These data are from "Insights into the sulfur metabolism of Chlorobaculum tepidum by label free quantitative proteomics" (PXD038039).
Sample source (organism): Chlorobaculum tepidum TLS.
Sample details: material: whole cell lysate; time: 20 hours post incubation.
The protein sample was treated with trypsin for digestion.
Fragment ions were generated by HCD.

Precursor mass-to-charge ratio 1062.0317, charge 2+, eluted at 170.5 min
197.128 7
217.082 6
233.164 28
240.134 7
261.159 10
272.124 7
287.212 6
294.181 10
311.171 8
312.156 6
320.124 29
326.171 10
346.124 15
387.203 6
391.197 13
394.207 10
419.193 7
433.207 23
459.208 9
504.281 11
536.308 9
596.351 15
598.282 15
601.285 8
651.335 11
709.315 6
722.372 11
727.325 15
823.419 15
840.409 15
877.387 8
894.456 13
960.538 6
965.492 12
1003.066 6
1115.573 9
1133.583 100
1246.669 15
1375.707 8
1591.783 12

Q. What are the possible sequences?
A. {"LFGDVSEELPAAATADELFK": "99%"}

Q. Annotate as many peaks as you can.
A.
y11	1133.583
internal FGD	320.124
a2	233.164
b4	433.207
y7	823.419
internal SEE	346.124
y12	1246.669
y8	894.456
y15	1591.783
y9	965.492
y5	651.335
y6	722.372
b2	261.159
y2	294.181
internal SEEL	459.208
y4	536.308
y11-H2O	1115.573
b8	877.387
y13	1375.707
internal PAAA	311.171
internal FGDV	419.193
internal GDV	272.124
internal PAA	240.134
internal SE	217.082

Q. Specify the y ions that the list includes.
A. y2, y4, y5, y6, y7, y8, y9, y11, y12, y13 and y15.